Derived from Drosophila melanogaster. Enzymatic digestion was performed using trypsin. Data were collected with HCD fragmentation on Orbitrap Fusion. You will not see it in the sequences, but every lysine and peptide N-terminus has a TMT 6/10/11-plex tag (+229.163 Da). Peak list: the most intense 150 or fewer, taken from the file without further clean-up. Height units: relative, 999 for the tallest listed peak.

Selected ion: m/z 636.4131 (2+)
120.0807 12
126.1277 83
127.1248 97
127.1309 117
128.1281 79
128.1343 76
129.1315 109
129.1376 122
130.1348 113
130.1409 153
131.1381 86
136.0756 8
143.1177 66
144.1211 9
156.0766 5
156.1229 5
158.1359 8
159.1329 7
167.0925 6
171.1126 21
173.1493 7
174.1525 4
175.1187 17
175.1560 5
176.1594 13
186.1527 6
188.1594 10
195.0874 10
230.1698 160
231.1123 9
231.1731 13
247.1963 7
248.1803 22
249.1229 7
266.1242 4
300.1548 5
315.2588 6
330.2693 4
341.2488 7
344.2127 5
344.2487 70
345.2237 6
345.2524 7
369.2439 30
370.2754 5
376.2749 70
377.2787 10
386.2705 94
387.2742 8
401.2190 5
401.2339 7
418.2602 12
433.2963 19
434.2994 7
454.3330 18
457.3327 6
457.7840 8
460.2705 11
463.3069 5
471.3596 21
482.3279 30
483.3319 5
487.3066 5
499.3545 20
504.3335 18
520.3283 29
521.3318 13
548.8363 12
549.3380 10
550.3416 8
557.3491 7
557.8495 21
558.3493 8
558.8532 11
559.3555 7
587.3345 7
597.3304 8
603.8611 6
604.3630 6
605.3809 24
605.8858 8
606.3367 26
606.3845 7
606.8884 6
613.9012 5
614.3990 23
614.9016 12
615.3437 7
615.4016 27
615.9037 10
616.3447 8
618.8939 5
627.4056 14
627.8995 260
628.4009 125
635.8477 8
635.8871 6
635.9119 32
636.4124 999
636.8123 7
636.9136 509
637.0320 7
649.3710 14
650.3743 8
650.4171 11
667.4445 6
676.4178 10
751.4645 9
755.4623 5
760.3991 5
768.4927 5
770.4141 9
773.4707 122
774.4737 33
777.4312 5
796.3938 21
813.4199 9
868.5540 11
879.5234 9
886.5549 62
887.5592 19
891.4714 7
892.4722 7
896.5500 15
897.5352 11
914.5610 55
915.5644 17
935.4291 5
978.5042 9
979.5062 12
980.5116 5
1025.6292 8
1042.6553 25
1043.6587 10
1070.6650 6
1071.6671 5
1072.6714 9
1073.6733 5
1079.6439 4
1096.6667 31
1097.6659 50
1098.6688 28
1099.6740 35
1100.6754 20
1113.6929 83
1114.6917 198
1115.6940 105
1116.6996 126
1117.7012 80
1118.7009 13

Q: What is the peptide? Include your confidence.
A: RLPATQK
Posterior probability: 99%

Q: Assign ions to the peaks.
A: parent^2 = 636.4124; parent^2+i = 636.9136; parent-NH3^2 = 627.8995; tag ion = 230.1698; reporter ion = 130.1409; parent-NH3^2+i = 628.4009; reporter ion = 129.1376; y5 = 773.4707; reporter ion = 127.1309; reporter ion = 130.1348; reporter ion = 129.1315; reporter ion = 127.1248; b1 = 386.2705; reporter ion = 131.1381; reporter ion = 126.1277; reporter ion = 128.1281; reporter ion = 128.1343; y1 = 376.2749; y6 = 886.5549; y5+i = 774.4737; b2-NH3 = 482.3279; y3 = 605.3809; a2 = 471.3596; b2 = 499.3545; y6+i = 887.5592; y2 = 504.3335; b6 = 896.5500; parent-H2O^2 = 627.4056; tag ion+i = 231.1731; b4-NH3 = 650.4171; a6 = 868.5540; y4 = 676.4178; y1+i = 377.2787; b5-NH3 = 751.4645; b6-NH3 = 879.5234; b1+i = 387.2742; y3+i = 606.3845; b4 = 667.4445; y2-NH3 = 487.3066; b5 = 768.4927; y5-H2O = 755.4623; b2-NH3+i = 483.3319

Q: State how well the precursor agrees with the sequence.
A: The calculated m/z equals 636.4136; accordingly, the error equals -0.8 ppm.

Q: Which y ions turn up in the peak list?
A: y1, y2, y3, y4, y5 and y6.

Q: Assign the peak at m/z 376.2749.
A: m/z 376.2749 is identified as y1, representing the last residue (K), charge 1+.

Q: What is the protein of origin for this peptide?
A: MIP06114p (CG8834-RA, C1C3H7), residues 509 to 515 (other genes whose proteins hold it: 1).